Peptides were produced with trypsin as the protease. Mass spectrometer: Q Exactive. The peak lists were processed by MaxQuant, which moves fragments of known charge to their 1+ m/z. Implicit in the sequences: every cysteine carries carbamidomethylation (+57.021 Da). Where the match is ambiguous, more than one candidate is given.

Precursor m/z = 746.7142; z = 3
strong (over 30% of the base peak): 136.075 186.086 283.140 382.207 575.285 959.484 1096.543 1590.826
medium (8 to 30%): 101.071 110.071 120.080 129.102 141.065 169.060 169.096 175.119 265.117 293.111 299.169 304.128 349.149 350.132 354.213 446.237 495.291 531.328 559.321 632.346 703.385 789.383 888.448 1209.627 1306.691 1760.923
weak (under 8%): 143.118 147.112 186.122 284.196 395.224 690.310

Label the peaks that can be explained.
- y1, 175.12
- y5, 575.29
- y6, 690.31
- y7, 789.38
- y8, 888.45
- y9, 959.48
- y10, 1096.54
- y11, 1209.63
- y15, 1590.83
- y17, 1760.92
- b2, 186.09
- b3, 349.15
- b2-NH3, 169.06
- internal PA, 169.10
- internal YE-CO, 265.12
- internal PAN, 283.14
- internal YE, 293.11
- internal YEG, 350.13
- internal PANV, 382.21
- internal PANVI, 495.29
- internal PANVIH, 632.35
- Imm-H, 110.07
- Imm-Y, 136.08

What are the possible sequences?
1. ANYEGIPANVIHAVVDANNTR | very high, 99%

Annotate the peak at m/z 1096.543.
Peak at m/z 1096.543, assigned y10: the last 10 residues (HAVVDANNTR), charge 1+.